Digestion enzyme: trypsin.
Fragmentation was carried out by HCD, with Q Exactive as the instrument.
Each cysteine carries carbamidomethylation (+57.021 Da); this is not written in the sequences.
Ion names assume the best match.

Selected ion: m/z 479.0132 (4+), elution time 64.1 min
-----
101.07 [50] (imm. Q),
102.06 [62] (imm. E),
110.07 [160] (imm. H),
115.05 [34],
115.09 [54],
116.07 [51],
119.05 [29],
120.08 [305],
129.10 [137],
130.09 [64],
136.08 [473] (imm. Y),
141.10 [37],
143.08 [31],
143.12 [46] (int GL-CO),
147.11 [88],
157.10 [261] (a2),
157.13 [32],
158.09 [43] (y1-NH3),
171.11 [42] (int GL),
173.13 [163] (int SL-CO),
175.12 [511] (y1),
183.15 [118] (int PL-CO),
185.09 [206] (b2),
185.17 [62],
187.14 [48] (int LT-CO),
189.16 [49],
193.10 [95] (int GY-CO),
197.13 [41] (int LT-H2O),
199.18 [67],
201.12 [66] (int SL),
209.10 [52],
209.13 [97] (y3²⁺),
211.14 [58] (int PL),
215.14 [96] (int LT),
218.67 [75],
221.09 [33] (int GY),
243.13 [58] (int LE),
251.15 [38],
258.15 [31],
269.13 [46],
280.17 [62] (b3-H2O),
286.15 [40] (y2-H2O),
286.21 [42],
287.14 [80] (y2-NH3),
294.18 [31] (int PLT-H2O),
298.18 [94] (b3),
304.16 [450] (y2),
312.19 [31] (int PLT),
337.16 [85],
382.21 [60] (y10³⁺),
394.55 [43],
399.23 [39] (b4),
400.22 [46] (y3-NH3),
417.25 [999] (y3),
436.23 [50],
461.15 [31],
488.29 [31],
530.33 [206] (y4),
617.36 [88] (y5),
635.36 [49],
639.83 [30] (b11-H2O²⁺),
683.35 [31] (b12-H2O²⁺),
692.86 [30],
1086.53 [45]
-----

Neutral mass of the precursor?
The value is 1912.024 Da, the product of (m/z − 1.00728) and 4.

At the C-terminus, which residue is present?
It is arginine (R).

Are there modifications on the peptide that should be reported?
Yes - a diglycine remnant of ubiquitin on K6.

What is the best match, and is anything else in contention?
SPLTQK[GG]HGLGYSLLER
Estimated confidence: very strong